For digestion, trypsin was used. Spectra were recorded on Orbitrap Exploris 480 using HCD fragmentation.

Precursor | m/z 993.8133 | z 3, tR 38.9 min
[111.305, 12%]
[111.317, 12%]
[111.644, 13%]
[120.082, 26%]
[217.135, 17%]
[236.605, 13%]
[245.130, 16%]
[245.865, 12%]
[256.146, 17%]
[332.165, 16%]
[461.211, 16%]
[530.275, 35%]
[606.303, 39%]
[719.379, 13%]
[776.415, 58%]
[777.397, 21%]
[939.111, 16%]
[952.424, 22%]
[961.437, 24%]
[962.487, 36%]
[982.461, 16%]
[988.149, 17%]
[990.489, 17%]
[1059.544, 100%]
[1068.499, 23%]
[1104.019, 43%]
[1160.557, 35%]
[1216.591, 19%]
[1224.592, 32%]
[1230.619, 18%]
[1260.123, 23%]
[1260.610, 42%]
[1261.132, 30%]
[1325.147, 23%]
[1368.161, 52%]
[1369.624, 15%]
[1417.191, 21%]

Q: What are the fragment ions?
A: 120.08 = imm F, 217.14 = a2, 245.13 = b2, 332.17 = b3, 461.21 = b4, 530.28 = y9^2, 606.30 = y5, 719.38 = y6, 776.42 = y7, 952.42 = b17-NH3^2, 962.49 = y8, 988.15 = parent-NH3^3, 1059.54 = y9, 1068.50 = y18^2, 1104.02 = y19^2, 1160.56 = y20^2, 1224.59 = y21^2, 1230.62 = y11, 1260.12 = y22^2, 1368.16 = y24^2

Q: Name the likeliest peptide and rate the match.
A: FPSEAQLAFRNMENNGNPWGIGWTSR
Confidence: 0.99

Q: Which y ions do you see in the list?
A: y5, y6, y7, y8, y9, y11, y18, y19, y20, y21, y22 and y24.

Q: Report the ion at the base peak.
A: m/z 1059.544: y9, the last 9 residues (PWGIGWTSR), charge 1+.